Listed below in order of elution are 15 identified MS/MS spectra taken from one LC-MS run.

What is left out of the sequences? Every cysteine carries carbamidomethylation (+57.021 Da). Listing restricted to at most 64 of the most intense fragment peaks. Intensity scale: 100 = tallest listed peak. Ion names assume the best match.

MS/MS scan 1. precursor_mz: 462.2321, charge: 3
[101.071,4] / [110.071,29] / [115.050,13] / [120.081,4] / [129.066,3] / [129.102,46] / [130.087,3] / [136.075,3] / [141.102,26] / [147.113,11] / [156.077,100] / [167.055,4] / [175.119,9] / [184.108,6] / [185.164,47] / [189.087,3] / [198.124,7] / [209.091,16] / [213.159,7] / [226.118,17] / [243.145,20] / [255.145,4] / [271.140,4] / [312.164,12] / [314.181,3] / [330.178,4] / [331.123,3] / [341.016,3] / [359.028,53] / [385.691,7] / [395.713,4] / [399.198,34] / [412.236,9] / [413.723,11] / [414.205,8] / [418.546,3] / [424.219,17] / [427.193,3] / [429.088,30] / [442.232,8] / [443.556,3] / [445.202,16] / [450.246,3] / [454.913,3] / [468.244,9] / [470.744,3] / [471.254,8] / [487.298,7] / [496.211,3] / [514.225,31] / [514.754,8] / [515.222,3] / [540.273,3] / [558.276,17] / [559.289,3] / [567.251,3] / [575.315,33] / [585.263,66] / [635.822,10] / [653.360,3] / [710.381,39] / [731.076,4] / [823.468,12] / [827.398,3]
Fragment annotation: immonium H (110.071); y1 (156.077); b2-NH3 (226.118); b2 (243.145); y2 (255.145); y3 (312.164); internal K(gg)A (314.181); b3 (330.178); internal ADSG (331.123); y4 (399.198); y7++ (414.205); y11+++ (424.219); b4-H2O (427.193); b4 (445.202); y8++ (470.744); internal DLK(gg) (471.254); y5-H2O (496.211); y5 (514.225); b5-H2O (540.273); y6-H2O (567.251); y6 (585.263); y11++ (635.822); y7 (827.398)
Shortlist:
* NKSDLK(gg)ADSGVH | confident
Mods: a diglycine remnant of ubiquitin on K6 | Elemental formula: C56H93N19O22 | From protein: Histone deacetylase complex subunit SAP30 (Sap30, O88574) | Measured neutral mass: 1383.674 Da

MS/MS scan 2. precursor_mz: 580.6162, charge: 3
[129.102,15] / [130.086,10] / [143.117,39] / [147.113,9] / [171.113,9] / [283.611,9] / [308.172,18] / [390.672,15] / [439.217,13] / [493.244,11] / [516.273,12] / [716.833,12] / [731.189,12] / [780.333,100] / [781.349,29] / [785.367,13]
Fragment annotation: y1-H2O (129.102); y1-NH3 (130.086); a2 (143.117); y1 (147.113); b2 (171.113); b3 (308.172); y6++ (390.672); y3 (439.217); b5 (516.273); y11++ (716.833); y6 (780.333); y12++ (785.367)
Shortlist:
* AVHHAK(gg)TTPEDYEK | probable
Mods: a diglycine remnant of ubiquitin on K6 | Elemental formula: C75H114N22O26 | From protein: NmrA-like family domain-containing protein 1 (Nmral1, Q8K2T1) | Measured neutral mass: 1738.827 Da

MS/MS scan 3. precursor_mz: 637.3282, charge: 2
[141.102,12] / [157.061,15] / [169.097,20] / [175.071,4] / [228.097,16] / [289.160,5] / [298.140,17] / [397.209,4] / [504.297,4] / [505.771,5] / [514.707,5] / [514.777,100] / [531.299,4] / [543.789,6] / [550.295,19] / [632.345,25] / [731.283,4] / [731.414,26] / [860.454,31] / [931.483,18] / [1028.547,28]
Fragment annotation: internal AP-CO (141.102); b2-H2O (157.061); internal AP (169.097); b2 (175.071); b3-H2O (228.097); y3 (289.160); internal PAE (298.140); internal PAEV (397.209); y9-H2O++ (505.771); y9++ (514.777); y4 (531.299); y10++ (550.295); y5 (632.345); y6 (731.414); y7 (860.454); y9 (1028.547)
Shortlist:
* SSAPAEVTK(gg)GGR | confident
Mods: a diglycine remnant of ubiquitin on K9 | Elemental formula: C51H88N18O20 | Measured neutral mass: 1272.642 Da

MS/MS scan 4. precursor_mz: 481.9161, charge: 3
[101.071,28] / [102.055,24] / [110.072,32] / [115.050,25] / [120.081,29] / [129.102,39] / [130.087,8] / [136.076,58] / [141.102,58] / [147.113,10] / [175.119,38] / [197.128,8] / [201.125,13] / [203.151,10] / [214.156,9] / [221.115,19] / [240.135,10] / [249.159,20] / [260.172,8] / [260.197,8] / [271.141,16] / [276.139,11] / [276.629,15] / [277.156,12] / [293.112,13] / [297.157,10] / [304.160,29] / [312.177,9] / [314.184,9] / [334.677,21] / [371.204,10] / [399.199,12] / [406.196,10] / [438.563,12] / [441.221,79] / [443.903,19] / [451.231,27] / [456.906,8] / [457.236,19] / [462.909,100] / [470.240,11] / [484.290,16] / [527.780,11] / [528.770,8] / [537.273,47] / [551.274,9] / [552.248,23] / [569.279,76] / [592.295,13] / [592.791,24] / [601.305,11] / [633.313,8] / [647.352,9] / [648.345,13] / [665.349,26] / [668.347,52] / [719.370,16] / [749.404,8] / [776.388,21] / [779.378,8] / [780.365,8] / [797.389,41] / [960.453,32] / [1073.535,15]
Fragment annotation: immonium Q (101.071); immonium E (102.055); immonium H (110.072); immonium Y (136.076); y1 (175.119); y3++ (221.115); internal LY-CO (249.159); y4-H2O++ (276.139); y4-NH3++ (276.629); internal LY (277.156); internal YE (293.112); y2 (304.160); y5++ (334.677); b2 (371.204); y6++ (399.199); internal LYE (406.196); y3 (441.221); b3 (484.290); y8++ (537.273); y4-H2O (551.274); y4-NH3 (552.248); y4 (569.279); y9-H2O++ (592.295); y9-NH3++ (592.791); y9++ (601.305); b4 (647.352); y5 (668.347); b5 (776.388); y6-H2O (779.378); y6-NH3 (780.365); y6 (797.389); y7 (960.453); y8 (1073.535)
Shortlist:
* K(gg)QLYEVQHER | confident
Mods: a diglycine remnant of ubiquitin on K1 | Elemental formula: C62H98N20O20 | Measured neutral mass: 1442.726 Da

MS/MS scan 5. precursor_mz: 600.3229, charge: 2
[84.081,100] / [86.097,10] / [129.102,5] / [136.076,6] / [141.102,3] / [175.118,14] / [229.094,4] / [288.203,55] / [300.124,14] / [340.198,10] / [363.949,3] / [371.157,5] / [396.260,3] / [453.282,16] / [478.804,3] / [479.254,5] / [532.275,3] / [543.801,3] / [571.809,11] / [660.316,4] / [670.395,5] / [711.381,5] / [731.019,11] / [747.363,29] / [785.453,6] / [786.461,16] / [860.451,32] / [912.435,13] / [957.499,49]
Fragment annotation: immonium L/I (86.097); y1 (175.118); y2 (288.203); b2 (340.198); b3 (453.282); y8++ (479.254); y4 (532.275); y6 (747.363); y7 (860.451); b7 (912.435); y8 (957.499)
Shortlist:
* K(gg)PLSQEDLR | confident
Mods: a diglycine remnant of ubiquitin on K1 | Elemental formula: C50H86N16O18 | From protein: Cis-aconitate decarboxylase (Acod1, P54987) | Measured neutral mass: 1198.631 Da

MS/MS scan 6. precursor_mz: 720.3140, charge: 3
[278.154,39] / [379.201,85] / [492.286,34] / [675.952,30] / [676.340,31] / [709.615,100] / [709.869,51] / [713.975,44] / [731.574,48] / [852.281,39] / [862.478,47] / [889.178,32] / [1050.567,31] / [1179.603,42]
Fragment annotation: y2 (278.154); y3 (379.201); y4 (492.286); b7 (852.281); y6 (862.478); y8 (1050.567); y9 (1179.603)
Shortlist:
* CSGCHSYQESTK(gg)QLTMK | probable
Mods: a diglycine remnant of ubiquitin on K12 | Elemental formula: C86H139N27O32S3 | From protein: Ubiquitin carboxyl-terminal hydrolase 22 (Usp22, Q5DU02) | Measured neutral mass: 2157.920 Da

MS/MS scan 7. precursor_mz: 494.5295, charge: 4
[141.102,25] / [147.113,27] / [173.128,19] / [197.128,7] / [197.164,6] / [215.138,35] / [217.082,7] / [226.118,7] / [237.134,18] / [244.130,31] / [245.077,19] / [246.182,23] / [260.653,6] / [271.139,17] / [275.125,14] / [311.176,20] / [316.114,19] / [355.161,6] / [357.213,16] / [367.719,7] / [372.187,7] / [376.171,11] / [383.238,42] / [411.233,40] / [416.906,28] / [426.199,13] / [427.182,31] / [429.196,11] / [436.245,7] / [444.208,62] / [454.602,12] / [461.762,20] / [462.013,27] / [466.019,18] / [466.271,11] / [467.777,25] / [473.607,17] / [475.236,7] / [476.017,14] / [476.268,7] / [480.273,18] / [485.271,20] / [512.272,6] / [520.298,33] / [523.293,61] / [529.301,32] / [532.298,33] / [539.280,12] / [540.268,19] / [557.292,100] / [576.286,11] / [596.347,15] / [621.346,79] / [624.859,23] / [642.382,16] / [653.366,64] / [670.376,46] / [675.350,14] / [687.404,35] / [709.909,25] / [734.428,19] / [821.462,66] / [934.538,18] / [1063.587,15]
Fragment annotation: y1 (147.113); internal IT-H2O (197.128); internal IT (215.138); internal DE-CO (217.082); b2-H2O (226.118); internal HV (237.134); b2 (244.130); internal DE (245.077); y2 (246.182); y4++ (260.653); internal HH (275.125); y5++ (311.176); internal DEA (316.114); b3-H2O (355.161); y6++ (367.719); internal K(gg)E (372.187); internal THH (376.171); y3 (383.238); y7++ (411.233); b4-H2O (426.199); b4-NH3 (427.182); internal DEAI (429.196); b4 (444.208); y8++ (467.777); y11+++ (473.607); internal LK(gg)E (485.271); b8-H2O++ (512.272); y4 (520.298); y9-H2O++ (523.293); a5 (529.301); y9++ (532.298); b5-H2O (539.280); b5-NH3 (540.268); b5 (557.292); y5 (621.346); a6 (642.382); y10++ (653.366); b6 (670.376); y11++ (709.909); y6 (734.428); y7 (821.462); y8 (934.538); y9 (1063.587)
Shortlist:
* KDEAILK(gg)EISITHHVK | confident
Mods: a diglycine remnant of ubiquitin on K7 | Elemental formula: C87H147N25O27 | From protein: Ribosomal protein S6 kinase alpha-1 (Rps6ka1, P18653) | Measured neutral mass: 1974.089 Da

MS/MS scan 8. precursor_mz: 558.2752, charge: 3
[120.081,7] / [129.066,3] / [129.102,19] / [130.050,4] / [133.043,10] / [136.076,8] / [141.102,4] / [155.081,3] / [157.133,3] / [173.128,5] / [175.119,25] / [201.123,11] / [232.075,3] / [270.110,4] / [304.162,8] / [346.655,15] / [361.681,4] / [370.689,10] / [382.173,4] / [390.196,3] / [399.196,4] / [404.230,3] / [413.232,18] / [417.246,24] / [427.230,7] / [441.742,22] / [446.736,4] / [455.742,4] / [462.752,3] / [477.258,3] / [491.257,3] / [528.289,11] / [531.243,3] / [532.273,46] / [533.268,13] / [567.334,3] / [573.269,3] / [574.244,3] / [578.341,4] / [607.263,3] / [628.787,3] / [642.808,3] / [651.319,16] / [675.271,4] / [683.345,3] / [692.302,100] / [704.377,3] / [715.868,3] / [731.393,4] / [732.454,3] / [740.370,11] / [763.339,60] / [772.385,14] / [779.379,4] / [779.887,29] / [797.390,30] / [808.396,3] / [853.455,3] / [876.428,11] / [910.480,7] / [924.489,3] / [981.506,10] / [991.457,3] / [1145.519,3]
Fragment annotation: b1 (130.050); immonium C(cam) (133.043); internal PG (155.081); y1 (175.119); internal AC (232.075); internal PGD (270.110); y2 (304.162); y5++ (346.655); y6++ (382.173); b6-H2O++ (390.196); b6++ (399.196); y3 (417.246); b7-H2O++ (446.736); b7++ (455.742); b8++ (491.257); b3 (528.289); y4 (532.273); y10++ (573.269); b10++ (628.787); y11-NH3++ (642.808); y11++ (651.319); y5-NH3 (675.271); y5 (692.302); y6 (763.339); y12++ (772.385); b6-H2O (779.379); b6 (797.390); y7 (876.428); b7 (910.480); b8 (981.506); y8 (991.457); y10 (1145.519)
Shortlist:
* (ac)-SK(gg)RPGDLACDLER | confident
Mods: acetylation on the N-terminus and a diglycine remnant of ubiquitin on K2 | Elemental formula: C67H113N23O25S | From protein: StAR-related lipid transfer protein 3 (Stard3, Q61542) | Measured neutral mass: 1671.804 Da

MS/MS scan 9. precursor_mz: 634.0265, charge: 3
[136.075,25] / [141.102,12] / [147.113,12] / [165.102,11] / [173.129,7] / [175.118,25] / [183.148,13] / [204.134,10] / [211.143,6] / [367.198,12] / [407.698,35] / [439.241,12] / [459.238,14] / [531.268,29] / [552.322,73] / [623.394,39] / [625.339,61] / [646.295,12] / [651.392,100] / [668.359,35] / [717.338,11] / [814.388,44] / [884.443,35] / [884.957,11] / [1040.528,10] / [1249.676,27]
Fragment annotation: immonium Y (136.075); y1 (147.113); internal PL-CO (183.148); y2 (204.134); internal PL (211.143); y3 (367.198); b4 (439.241); b5 (552.322); a6 (623.394); y10++ (625.339); b6 (651.392); y6 (668.359); y10 (1249.676)
Shortlist:
* RQPGLVPLEK(gg)SITYGK | probable
Mods: a diglycine remnant of ubiquitin on K10 | Elemental formula: C85H142N24O25 | From protein: Nuclear pore complex protein Nup98-Nup96 (Nup98, Q6PFD9) | Measured neutral mass: 1899.058 Da

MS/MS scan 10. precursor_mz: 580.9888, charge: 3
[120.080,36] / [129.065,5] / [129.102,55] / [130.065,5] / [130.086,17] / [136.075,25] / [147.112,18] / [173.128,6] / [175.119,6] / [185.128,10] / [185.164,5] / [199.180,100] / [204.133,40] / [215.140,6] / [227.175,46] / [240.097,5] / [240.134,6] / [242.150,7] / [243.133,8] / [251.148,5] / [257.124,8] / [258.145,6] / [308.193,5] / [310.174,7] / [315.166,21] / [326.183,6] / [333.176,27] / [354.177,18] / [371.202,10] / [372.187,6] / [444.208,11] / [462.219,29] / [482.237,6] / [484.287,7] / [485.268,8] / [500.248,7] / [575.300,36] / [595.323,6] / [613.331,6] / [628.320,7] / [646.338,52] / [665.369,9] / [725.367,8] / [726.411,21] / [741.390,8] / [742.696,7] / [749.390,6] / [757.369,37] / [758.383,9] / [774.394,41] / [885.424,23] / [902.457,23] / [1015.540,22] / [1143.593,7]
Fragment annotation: y1-H2O (129.102); y1-NH3 (130.086); y1 (147.112); internal AL (185.128); a2 (199.180); y2 (204.133); internal LE-CO (215.140); b2 (227.175); internal QL (242.150); internal LE (243.133); internal QQ (257.124); y3-H2O (315.166); y3 (333.176); internal EK(gg)-H2O (354.177); internal K(gg)Q (371.202); internal EK(gg) (372.187); y4-H2O (444.208); y4 (462.219); internal EK(gg)Q-H2O (482.237); b7++ (484.287); internal LEK(gg) (485.268); internal EK(gg)Q (500.248); y5 (575.300); internal LEK(gg)Q (613.331); y6-H2O (628.320); y6 (646.338); b5 (726.411); y7-NH3 (757.369); y7 (774.394); y8-NH3 (885.424); y8 (902.457); y9 (1015.540); y10 (1143.593)
Shortlist:
* LLEK(gg)QLQQALEEGK | confident
Mods: a diglycine remnant of ubiquitin on K4 | Elemental formula: C75H129N21O26 | From protein: Non-homologous end joining factor IFFO1 (Iffo1, Q8BXL9) | Measured neutral mass: 1739.945 Da

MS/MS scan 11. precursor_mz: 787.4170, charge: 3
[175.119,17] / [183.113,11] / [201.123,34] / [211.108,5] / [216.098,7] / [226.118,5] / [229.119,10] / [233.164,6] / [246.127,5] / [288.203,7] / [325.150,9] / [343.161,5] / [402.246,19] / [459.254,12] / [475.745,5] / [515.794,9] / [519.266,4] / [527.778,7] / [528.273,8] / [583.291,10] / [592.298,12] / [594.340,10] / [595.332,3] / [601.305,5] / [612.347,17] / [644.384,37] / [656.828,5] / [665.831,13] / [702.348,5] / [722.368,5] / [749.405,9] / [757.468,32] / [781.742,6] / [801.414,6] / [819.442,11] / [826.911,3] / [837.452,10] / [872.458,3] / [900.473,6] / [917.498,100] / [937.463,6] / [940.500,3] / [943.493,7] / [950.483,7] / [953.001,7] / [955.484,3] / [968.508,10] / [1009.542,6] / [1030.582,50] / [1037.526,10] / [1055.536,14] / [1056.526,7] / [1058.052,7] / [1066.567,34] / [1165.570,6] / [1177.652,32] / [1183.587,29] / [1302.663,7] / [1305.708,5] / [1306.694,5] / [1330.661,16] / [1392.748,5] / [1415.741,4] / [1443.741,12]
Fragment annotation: y1 (175.119); a2 (201.123); b2-H2O (211.108); internal SQ (216.098); internal PQ (226.118); b2 (229.119); y2 (288.203); b3-H2O (325.150); b3 (343.161); y3 (402.246); y6++ (459.254); b8-H2O++ (475.745); y7++ (515.794); b9-H2O++ (519.266); b9++ (528.273); b10-H2O++ (583.291); b10++ (592.298); b5-H2O (594.340); b5 (612.347); y4 (644.384); b11-H2O++ (656.828); b11++ (665.831); b12++ (722.368); y5 (757.468); prec-NH3+++ (781.742); b7-H2O (819.442); b7 (837.452); y6-NH3 (900.473); y6 (917.498); b8-H2O (950.483); y14++ (953.001); y15++ (1009.542); y7 (1030.582); b9-H2O (1037.526); b9 (1055.536); y16-NH3++ (1058.052); y16++ (1066.567); b10-H2O (1165.570); y8 (1177.652); b10 (1183.587); a11 (1302.663); y9 (1305.708); b11 (1330.661); y10 (1392.748); a12 (1415.741); b12 (1443.741)
Shortlist:
* EVNLRPQMSQFLCLK(gg)NIR | confident
Mods: a diglycine remnant of ubiquitin on K15 | Elemental formula: C101H170N32O29S2 | From protein: Proto-oncogene vav (Vav1, P27870) | Measured neutral mass: 2359.229 Da

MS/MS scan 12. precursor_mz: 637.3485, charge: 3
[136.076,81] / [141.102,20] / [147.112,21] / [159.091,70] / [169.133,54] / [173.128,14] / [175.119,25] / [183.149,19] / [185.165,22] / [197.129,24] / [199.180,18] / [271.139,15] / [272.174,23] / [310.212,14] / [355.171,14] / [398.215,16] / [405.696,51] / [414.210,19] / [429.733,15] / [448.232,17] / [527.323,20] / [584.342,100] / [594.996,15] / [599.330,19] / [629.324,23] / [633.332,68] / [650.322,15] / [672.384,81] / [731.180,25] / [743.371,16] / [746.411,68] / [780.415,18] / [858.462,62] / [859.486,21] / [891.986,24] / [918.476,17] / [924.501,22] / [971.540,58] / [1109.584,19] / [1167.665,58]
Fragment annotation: y1 (147.112); immonium W (159.091); internal PVL (310.212); b3 (414.210); y6++ (429.733); y9++ (584.342); y14+++ (599.330); y5 (672.384); b6 (743.371); internal PVLWHF (780.415); y6 (858.462); y7 (971.540); y9 (1167.665)
Shortlist:
* NGK(gg)ETVPVLWHFLQK | probable
Mods: a diglycine remnant of ubiquitin on K3 | Elemental formula: C89H136N24O23 | Measured neutral mass: 1909.024 Da

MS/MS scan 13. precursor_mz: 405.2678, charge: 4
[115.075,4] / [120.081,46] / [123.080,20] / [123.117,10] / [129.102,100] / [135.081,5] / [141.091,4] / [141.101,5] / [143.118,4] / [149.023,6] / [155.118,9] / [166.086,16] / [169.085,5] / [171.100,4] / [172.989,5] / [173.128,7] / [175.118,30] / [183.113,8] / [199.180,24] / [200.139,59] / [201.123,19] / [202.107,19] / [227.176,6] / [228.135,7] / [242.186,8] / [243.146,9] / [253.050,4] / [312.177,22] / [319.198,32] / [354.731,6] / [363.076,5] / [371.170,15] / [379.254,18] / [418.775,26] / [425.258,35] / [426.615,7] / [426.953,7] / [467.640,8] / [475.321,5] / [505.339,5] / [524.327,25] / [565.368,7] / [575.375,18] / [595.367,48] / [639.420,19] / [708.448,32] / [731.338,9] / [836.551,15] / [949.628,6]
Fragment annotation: internal TV-CO (173.128); y1 (175.118); internal TV-H2O (183.113); internal LI-CO (199.180); a2 (200.139); internal TV (201.123); internal LI (227.176); b2 (228.135); internal IK (242.186); y2 (312.177); y6++ (354.731); y7++ (418.775); y3 (425.258); y11+++ (426.615); y11+++ iso1 (426.953); y8++ (475.321); y4 (524.327); y10++ (575.375); y5 (595.367); y11++ (639.420); y6 (708.448); y7 (836.551); y8 (949.628)
Shortlist:
* NLIKTVIKLAVLHR | confident
Mods: none | Elemental formula: C75H136N22O17 | From protein: Tumor necrosis factor alpha-induced protein 8 (Tnfaip8, Q921Z5) | Measured neutral mass: 1617.042 Da

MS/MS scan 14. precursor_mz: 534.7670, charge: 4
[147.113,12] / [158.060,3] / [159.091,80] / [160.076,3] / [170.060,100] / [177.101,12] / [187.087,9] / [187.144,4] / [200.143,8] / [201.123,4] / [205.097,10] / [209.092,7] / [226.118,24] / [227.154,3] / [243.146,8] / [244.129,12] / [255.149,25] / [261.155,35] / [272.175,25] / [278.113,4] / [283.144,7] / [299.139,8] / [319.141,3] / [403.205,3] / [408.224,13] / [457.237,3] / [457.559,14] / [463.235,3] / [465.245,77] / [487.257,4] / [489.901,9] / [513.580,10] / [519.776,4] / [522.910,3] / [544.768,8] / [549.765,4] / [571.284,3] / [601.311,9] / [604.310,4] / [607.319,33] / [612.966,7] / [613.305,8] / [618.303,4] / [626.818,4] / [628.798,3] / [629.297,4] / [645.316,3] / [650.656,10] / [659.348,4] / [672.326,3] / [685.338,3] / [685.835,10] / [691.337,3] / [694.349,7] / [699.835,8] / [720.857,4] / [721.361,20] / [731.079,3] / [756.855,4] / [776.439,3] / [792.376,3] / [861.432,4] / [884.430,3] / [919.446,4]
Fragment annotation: y1 (147.113); immonium W (159.091); internal GF-CO (177.101); internal GF (205.097); y2-H2O (243.146); y2-NH3 (244.129); y2 (261.155); a2 (272.175); internal YN (278.113); internal GFN (319.141); y3 (408.224); y4 (465.245); y6 (607.319); y15+++ (612.966); y15+++ iso1 (613.305); b9-NH3++ (618.303); b9++ (626.818); y16+++ (650.656); b10-NH3++ (699.835); y7 (721.361); b11-NH3++ (756.855); b12-NH3++ (792.376); y14++ (861.432); y8 (884.430)
Shortlist:
* WLDGFRKWYYNAAGFNK | confident
Mods: none | Elemental formula: C104H138N26O24 | From protein: Cytochrome b-c1 complex subunit 7 (Uqcrb, Q9D855) | Measured neutral mass: 2135.039 Da

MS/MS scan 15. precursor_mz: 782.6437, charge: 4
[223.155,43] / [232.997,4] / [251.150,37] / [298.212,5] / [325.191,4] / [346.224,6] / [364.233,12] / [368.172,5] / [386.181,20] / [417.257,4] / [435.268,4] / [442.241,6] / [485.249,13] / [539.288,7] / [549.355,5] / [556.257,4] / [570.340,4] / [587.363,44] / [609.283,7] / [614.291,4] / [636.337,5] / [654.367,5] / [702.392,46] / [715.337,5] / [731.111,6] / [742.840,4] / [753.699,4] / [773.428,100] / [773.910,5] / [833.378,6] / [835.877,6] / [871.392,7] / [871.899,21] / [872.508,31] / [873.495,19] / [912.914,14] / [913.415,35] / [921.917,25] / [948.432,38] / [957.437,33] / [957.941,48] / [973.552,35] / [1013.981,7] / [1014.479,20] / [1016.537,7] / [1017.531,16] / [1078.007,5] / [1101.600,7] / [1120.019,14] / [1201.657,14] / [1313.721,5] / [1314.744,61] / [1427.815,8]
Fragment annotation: y8+++ (325.191); b3-H2O (368.172); b3 (386.181); y2 (417.257); b4 (485.249); y4-NH3 (570.340); y4 (587.363); b5 (614.291); y5 (702.392); b6 (715.337); b12++ (742.840); y6 (773.428); b13++ (835.877); b14++ (871.392); y7 (872.508); b15-H2O++ (912.914); b15-NH3++ (913.415); b15++ (921.917); b16-H2O++ (948.432); b16++ (957.437); b16++ iso1 (957.941); y8 (973.552); b17++ (1013.981); b18++ (1078.007); y9 (1101.600); b19-NH3++ (1120.019)
Shortlist:
* TFHVETPEEREEWATAIQTVADGLK(gg)R | confident
Mods: a diglycine remnant of ubiquitin on K25 | Elemental formula: C136H211N39O46 | From protein: RAC-alpha serine/threonine-protein kinase (Akt1, P31750) | Measured neutral mass: 3126.546 Da

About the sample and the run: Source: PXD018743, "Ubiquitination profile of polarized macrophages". Taxonomy: Mus musculus. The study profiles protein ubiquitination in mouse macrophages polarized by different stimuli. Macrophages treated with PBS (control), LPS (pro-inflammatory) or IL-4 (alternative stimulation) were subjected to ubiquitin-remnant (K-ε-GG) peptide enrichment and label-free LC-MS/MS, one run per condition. Urea lysis, DTT reduction, iodoacetamide alkylation, trypsin digestion, C18 desalting, K-ε-GG antibody enrichment (PTMScan); nanoLC on 30 cm C18 column, Q Exactive Plus data-dependent top 10, positive mode. Experimental condition: material: macrophages; treatment: lipopolysaccharide; extract: K-ε-GG ubiquitin remnant peptide enrichment. Proteins were subjected to digestion with trypsin. Ion dissociation was performed by HCD.